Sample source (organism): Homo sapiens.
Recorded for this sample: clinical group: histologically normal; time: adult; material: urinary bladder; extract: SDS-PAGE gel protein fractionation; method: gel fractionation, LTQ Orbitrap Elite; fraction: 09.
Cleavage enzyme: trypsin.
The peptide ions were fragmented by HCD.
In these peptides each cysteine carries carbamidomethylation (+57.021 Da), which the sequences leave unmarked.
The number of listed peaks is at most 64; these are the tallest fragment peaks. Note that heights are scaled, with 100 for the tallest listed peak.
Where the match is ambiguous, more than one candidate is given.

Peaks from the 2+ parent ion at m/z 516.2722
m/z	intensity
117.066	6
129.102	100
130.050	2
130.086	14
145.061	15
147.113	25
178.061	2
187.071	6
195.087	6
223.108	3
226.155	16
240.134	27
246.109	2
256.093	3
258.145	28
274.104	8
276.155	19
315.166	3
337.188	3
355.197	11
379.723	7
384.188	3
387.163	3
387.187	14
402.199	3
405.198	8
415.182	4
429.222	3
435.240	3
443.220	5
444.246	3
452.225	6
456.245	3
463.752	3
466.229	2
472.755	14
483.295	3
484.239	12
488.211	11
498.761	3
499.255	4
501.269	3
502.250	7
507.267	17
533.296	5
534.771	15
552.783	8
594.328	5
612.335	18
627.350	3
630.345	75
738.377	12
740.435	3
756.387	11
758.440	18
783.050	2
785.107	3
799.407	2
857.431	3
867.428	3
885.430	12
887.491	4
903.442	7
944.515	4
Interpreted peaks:
  147.113 y1 +K
  276.155 y2 +E
  405.198 y3 +E
  533.296 y4 +K
  630.345 y5 +P
  758.440 y6 +K
  379.723 y6^2
  887.491 y7 +E
  444.246 y7^2
  944.515 y8 +G
  472.755 y8^2
  145.061 b2 +SG
  274.104 b3 +E
  402.199 b4 +K
  499.255 b5 +P
  627.350 b6 +K
  756.387 b7 +E
  885.430 b8 +E
  443.220 b8^2
  129.102 y1-H2O
  130.086 y1-NH3
  258.145 y2-H2O
  387.187 y3-H2O
  612.335 y5-H2O
  740.435 y6-H2O
  435.240 y7-H2O^2
  463.752 y8-H2O^2
  256.093 b3-H2O
  384.188 b4-H2O
  738.377 b7-H2O
  867.428 b8-H2O
  117.066 a2
  246.109 a3
  857.431 a8
  507.267 precursor-H2O^2
  187.071 GE internal
  226.155 KP internal
  315.166 GEK internal
  337.188 EKP-H2O internal
  355.197 EKP internal
  483.295 EKPK internal
  484.239 PKEE internal
Proposed peptide: SGEKPKEEK (99%)
Modifications: none; Elemental formula: C43H74N12O17; Calculated mass: 1030.5295 Da; Matched intensity: 81%; Protein: Leiomodin-1 (LMOD1, P29536); Position in protein: 145-153; Species: Homo sapiens